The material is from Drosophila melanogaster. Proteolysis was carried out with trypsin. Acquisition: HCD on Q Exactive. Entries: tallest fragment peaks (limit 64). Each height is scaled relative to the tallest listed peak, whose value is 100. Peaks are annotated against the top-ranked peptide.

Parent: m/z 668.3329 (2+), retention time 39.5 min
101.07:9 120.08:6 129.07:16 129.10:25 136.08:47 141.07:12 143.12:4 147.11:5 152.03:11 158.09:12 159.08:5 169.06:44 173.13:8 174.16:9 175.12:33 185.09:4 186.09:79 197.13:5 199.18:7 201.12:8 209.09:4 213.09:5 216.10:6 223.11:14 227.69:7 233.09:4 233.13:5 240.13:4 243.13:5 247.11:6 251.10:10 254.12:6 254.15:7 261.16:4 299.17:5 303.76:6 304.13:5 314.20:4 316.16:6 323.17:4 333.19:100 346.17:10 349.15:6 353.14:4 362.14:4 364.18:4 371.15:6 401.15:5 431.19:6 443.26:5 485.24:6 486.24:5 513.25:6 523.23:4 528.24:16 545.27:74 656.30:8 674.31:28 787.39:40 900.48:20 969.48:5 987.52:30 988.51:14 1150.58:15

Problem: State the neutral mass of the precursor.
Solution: By the relation M = (m/z − 1.00728) × 2, M is 1334.651 Da.

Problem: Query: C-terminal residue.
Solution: Arginine (R)

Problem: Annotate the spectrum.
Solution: 101.07 = imm Q, 136.08 = imm Y, 141.07 = internal GT-H2O, 158.09 = a2, 159.08 = internal GT, 169.06 = b2-NH3, 173.13 = internal SL-CO, 175.12 = y1, 185.09 = internal PD-CO, 186.09 = b2, 201.12 = internal SL, 213.09 = internal PD, 223.11 = internal YS-CO, 233.09 = internal YS-H2O, 243.13 = internal IE, 251.10 = internal YS, 316.16 = y3-NH3, 333.19 = y3, 346.17 = internal YSL-H2O, 349.15 = b3, 364.18 = internal YSL, 371.15 = internal PDGT, 431.19 = y4-NH3, 528.24 = y5-NH3, 545.27 = y5, 656.30 = y6-H2O, 674.31 = y6, 787.39 = y7, 900.48 = y8, 987.52 = y9, 1150.58 = y10

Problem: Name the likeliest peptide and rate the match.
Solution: GQYSLIEPDGTR
Estimated confidence: 99%